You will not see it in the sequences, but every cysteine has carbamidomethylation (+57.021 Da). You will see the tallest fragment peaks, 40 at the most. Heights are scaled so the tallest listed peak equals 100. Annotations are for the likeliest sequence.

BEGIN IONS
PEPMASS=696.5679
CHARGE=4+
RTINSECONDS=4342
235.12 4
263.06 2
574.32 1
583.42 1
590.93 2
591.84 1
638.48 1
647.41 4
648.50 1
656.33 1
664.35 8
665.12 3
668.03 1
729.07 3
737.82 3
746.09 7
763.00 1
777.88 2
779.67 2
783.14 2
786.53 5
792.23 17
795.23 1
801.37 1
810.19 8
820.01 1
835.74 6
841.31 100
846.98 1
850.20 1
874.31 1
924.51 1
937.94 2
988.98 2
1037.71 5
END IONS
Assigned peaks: 590.93 y9^2 | 664.35 y10^2 +F | 746.09 y11^2 +Y | 810.19 y12^2 +Q | 792.23 y18^3 | 841.31 y19^3 +F | 729.07 b11^2 | 235.12 a2
Peptide: DFFYHPETQQYFFDRDPDIFR 0.99
PTMs: none
Elemental formula: C132H171N31O37
Calculated mass: 2782.2452 Da
Precursor error: -1.0 ppm
Share of listed intensity explained: 73%
Bonds covered: 6 of 20
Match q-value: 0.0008
Residues whose order the peaks leave open: D1-F2, Y4-Q9, F13-R21

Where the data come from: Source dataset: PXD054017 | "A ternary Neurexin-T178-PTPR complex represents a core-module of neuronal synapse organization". Species listed for the study: Mus musculus and Rattus norvegicus. Sample conditions: material: brain membrane fraction; treatment: affinity purification with anti-TAFA2; method: Orbitrap Elite, CID top10. Digestion: trypsin. Precursor fragmentation: CID. Fragment masses are of low resolution, good to about 0.5 m/z.